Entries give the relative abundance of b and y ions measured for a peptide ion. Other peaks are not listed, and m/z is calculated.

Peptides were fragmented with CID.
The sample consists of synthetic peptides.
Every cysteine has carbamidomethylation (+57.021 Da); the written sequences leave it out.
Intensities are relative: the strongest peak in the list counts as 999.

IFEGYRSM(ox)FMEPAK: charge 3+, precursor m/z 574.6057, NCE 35
218.150=1 "y2"
261.160=95 "b2"
288.147=1 "y5++"
315.203=5 "y3"
383.698=5 "b6++"
390.202=16 "b3"
427.214=29 "b7++"
435.198=3 "y7++"
444.245=7 "y4"
447.224=3 "b4"
478.714=8 "y8++"
574.266=1 "b9++"
610.287=4 "b5"
638.297=21 "y10++"
639.786=5 "b10++"
666.807=208 "y11++"
704.307=6 "b11++"
722.354=31 "y6"
731.329=999 "y12++"
752.834=5 "b12++"
766.388=4 "b6"
788.352=8 "b13++"
804.863=280 "y13++"
853.420=1 "b7"
869.390=1 "y7"
956.422=4 "y8"
1147.524=1 "b9"

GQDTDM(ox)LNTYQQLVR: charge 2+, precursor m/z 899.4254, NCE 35
274.187=90 "y2"
301.114=20 "b3"
387.271=184 "y3"
402.162=40 "b4"
454.253=9 "y7++"
511.275=9 "y8++"
515.330=403 "y4"
517.189=80 "b5"
641.335=28 "y10++"
643.389=694 "y5"
664.224=87 "b6"
698.848=17 "y11++"
749.372=95 "y12++"
777.308=274 "b7"
806.452=668 "y6"
870.915=81 "y14++"
907.500=559 "y7"
992.399=131 "b9"
1021.543=999 "y8"
1134.627=382 "y9"
1155.462=140 "b10"
1281.662=291 "y10"
1283.521=142 "b11"
1396.689=203 "y11"
1411.579=97 "b12"
1497.737=76 "y12"
1524.663=101 "b13"
1612.764=59 "y13"
1623.732=262 "b14"

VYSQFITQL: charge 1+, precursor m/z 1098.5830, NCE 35
350.171=5 "b3"
361.208=37 "y3"
474.292=39 "y4"
478.230=30 "b4"
621.361=170 "y5"
625.298=206 "b5"
738.382=609 "b6"
749.419=85 "y6"
836.451=276 "y7"
839.430=232 "b7"
967.488=999 "b8"

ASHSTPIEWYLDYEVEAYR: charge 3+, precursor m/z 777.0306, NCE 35
291.138=3 "b6++"
296.135=7 "b3"
319.169=11 "y5++"
338.182=335 "y2"
347.680=8 "b7++"
383.167=30 "b4"
409.219=425 "y3"
412.201=19 "b8++"
465.222=43 "y7++"
484.215=67 "b5"
505.241=83 "b9++"
522.735=52 "y8++"
538.262=787 "y4"
579.277=130 "y9++"
581.268=44 "b6"
586.772=487 "b10++"
637.330=758 "y5"
643.314=451 "b11++"
660.809=112 "y10++"
694.352=281 "b7"
700.828=574 "b12++"
753.849=168 "y11++"
766.373=464 "y6"
782.359=42 "b13++"
818.370=39 "y12++"
823.394=188 "b8"
846.881=759 "b14++"
896.415=737 "b15++"
923.438=62 "y14++"
929.436=553 "y7"
960.936=999 "b16++"
973.962=133 "y15++"
996.455=938 "b17++"
1009.474=231 "b9"
1017.478=49 "y16++"
1044.463=698 "y8"
1077.986=861 "b18++"
1129.524=2 "y18++"
1157.547=339 "y9"
1172.537=167 "b10"
1285.621=25 "b11"
1320.611=73 "y10"
1400.648=45 "b12"
1506.690=2 "y11"
1563.711=16 "b13"

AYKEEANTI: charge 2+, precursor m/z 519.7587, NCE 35
233.150=814 "y2"
235.108=375 "b2"
311.148=19 "b5++"
346.666=11 "b6++"
347.193=214 "y3"
363.203=143 "b3"
403.688=35 "b7++"
418.230=353 "y4"
454.211=785 "b8++"
484.240=191 "y8++"
492.245=242 "b4"
547.272=121 "y5"
621.288=910 "b5"
676.315=290 "y6"
692.325=638 "b6"
804.410=999 "y7"
806.368=893 "b7"
907.416=483 "b8"
967.473=18 "y8"

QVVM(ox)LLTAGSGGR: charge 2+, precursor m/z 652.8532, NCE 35
228.134=47 "b2"
232.140=23 "y2"
252.630=2 "y6++"
289.162=187 "y3"
303.154=4 "y7++"
327.203=65 "b3"
376.194=195 "y4"
416.238=14 "y9++"
433.215=792 "y5"
474.238=49 "b4"
489.755=240 "y10++"
504.252=497 "y6"
539.290=260 "y11++"
587.322=142 "b5"
605.300=999 "y7"
700.406=196 "b6"
718.384=460 "y8"
801.454=126 "b7"
831.468=283 "y9"
872.491=165 "b8"
929.512=74 "b9"
978.504=204 "y10"
1016.544=67 "b10"
1073.566=10 "b11"
1077.572=403 "y11"
1130.587=25 "b12"
1176.641=3 "y12"

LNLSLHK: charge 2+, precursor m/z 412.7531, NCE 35
147.113=95 "y1"
228.134=579 "b2"
284.172=95 "y2"
299.190=63 "y5++"
339.700=20 "b6++"
341.218=133 "b3"
356.211=507 "y6++"
397.256=99 "y3"
428.250=27 "b4"
484.288=458 "y4"
541.334=29 "b5"
597.372=999 "y5"
678.393=187 "b6"
711.415=226 "y6"

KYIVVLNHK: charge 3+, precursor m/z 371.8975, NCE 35
142.589=1 "y2++"
147.113=41 "y1"
199.611=21 "y3++"
203.128=1 "b3++"
256.153=297 "y4++"
284.172=42 "y2"
292.166=10 "b2"
302.197=17 "b5++"
305.687=179 "y5++"
355.221=72 "y6++"
358.739=15 "b6++"
398.215=457 "y3"
405.250=118 "b3"
411.763=118 "y7++"
493.295=999 "y8++"
504.318=437 "b4"
511.299=767 "y4"
603.386=196 "b5"
610.367=211 "y5"
709.436=90 "y6"
716.471=7 "b6"
822.520=1 "y7"
830.513=5 "b7"

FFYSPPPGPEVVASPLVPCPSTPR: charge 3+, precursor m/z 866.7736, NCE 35
272.172=15 "y2"
279.156=3 "y5++"
295.144=276 "b2"
359.171=7 "y6++"
373.219=16 "y3"
407.697=131 "y7++"
457.232=30 "y8++"
458.207=262 "b3"
460.251=16 "y4"
545.239=819 "b4"
557.304=102 "y5"
562.300=170 "y10++"
605.816=14 "y11++"
641.335=23 "y12++"
642.292=133 "b5"
717.335=27 "y6"
739.345=92 "b6"
740.403=26 "y14++"
804.924=45 "y15++"
814.388=999 "y7"
836.398=77 "b7"
853.451=25 "y16++"
893.419=817 "b8"
913.456=157 "y8"
930.488=37 "y18++"
979.014=379 "y19++"
990.472=47 "b9"
1026.540=47 "y9"
1071.057=739 "y21++"
1119.515=43 "b10"
1123.593=199 "y10"
1152.588=714 "y22++"
1210.625=59 "y11"
1218.583=68 "b11"
1226.122=12 "y23++"
1281.662=18 "y12"
1317.651=141 "b12"
1380.730=1 "y13"
1388.688=133 "b13"
1475.721=375 "b14"
1479.799=2 "y14"
1572.773=1 "b15"
1685.857=43 "b16"
1784.926=169 "b17"

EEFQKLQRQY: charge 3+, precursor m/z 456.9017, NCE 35
182.081=31 "y1"
233.624=1 "y3++"
259.092=12 "b2"
297.653=24 "y4++"
310.140=7 "y2"
331.661=1 "b5++"
354.195=67 "y5++"
388.203=149 "b6++"
406.161=7 "b3"
418.243=999 "y6++"
466.241=71 "y3"
482.272=503 "y7++"
530.283=11 "b8++"
534.219=1 "b4"
555.806=631 "y8++"
594.299=208 "y4"
594.312=208 "b9++"
620.328=3 "y9++"
662.314=1 "b5"
707.383=12 "y5"
775.398=1 "b6"
835.478=1 "y6"

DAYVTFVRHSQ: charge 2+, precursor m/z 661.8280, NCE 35
187.071=4 "b2"
234.108=39 "y2"
350.135=319 "b3"
371.167=62 "y3"
387.206=22 "y6++"
437.730=84 "y7++"
449.203=82 "b4"
476.748=6 "b8++"
487.264=201 "y8++"
527.268=295 "y4"
545.277=90 "b9++"
550.251=61 "b5"
568.796=288 "y9++"
588.793=349 "b10++"
604.315=301 "y10++"
626.337=286 "y5"
697.319=35 "b6"
773.405=416 "y6"
796.388=31 "b7"
874.453=999 "y7"
952.489=191 "b8"
973.521=240 "y8"
1089.548=160 "b9"
1136.585=23 "y9"
1176.580=42 "b10"
1207.622=1 "y10"